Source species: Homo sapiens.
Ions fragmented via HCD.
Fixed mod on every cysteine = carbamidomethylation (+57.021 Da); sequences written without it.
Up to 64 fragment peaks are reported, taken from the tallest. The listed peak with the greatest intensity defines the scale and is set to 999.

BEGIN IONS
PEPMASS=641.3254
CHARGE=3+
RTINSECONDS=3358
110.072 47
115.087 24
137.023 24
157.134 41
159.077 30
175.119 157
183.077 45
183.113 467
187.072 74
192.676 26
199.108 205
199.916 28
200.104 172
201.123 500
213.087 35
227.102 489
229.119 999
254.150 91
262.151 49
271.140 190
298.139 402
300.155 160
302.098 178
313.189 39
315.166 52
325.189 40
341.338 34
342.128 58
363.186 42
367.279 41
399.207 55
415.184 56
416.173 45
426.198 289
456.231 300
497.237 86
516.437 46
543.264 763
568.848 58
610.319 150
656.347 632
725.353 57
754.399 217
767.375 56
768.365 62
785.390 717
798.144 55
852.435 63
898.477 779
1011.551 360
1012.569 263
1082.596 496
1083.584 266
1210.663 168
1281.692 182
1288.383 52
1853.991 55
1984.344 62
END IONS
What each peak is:
y1 175.119
y2 262.151
y3 399.207
y4 456.231
y5 543.264
y6 656.347
y7 785.390
y8 898.477
y9 1011.551
y10 1082.596
y11 1210.663
y12 1281.692
y14++ 754.399
b2 229.119
b3 300.155
b4 415.184
y7-H2O 767.375
y7-NH3 768.365
a2 201.123
int. DA-CO 159.077
int. DA 187.072
int. PE-CO 199.108
int. AQ 200.104
int. DP 213.087
int. PE 227.102
int. AQA 271.140
int. PEA 298.139
int. DAD 302.098
int. QAL 313.189
int. DPE 342.128
int. PEAQ 426.198
int. PEAQA 497.237
int. PEAQAL 610.319
imm H 110.072
Possible identities:
  LDADPEAQALLEISGHSR - 99%
Precursor error: +0.1 ppm
Share of listed intensity explained: 82%
Cleavages seen: 15 of 17
Protein: MTOR-associated protein MEAK7 (MEAK7, Q6P9B6)
Location: 427-444
Taxon: Homo sapiens
Neutral mass: 1920.954 Da
Order not shown by the fragments: L1-D2, P5-E6